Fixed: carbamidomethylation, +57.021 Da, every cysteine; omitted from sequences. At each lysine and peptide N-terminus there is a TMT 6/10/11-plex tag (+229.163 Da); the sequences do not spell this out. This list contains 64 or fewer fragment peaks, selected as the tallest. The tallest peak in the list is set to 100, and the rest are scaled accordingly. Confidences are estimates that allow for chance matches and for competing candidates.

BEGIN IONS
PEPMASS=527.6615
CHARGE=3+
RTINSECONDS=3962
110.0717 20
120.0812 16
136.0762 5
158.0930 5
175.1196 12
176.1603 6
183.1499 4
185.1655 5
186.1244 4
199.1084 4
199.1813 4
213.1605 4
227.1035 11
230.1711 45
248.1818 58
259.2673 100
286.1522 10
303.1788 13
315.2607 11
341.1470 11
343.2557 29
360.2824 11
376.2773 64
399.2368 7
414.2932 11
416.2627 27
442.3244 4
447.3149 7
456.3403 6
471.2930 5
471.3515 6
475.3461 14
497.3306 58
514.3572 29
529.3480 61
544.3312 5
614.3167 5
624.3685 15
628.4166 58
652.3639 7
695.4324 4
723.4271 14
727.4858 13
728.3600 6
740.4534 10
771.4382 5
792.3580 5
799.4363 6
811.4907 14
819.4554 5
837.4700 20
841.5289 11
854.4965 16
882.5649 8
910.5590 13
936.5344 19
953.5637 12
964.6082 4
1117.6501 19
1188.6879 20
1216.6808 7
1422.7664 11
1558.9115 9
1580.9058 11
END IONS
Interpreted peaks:
mz,ion
376.28,y1 +K
475.35,y2 +V
953.56,y6
416.26,b2 +VS
529.35,b3 +L
628.42,b4 +V
936.53,y6-NH3
120.08,imm F
Assignment: VSLVFM[Oxidation]LAVK (leaning)
Observed mass: 1579.963 Da

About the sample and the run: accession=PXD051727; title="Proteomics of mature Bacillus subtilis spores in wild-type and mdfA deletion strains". Species sampled: Bacillus subtilis PY79. Recorded for this sample: strain: PY79; material: mature spores; extract: high pH reversed-phase peptide fraction; fraction: 6. The digestion used trypsin. The spectra were recorded on Orbitrap Fusion.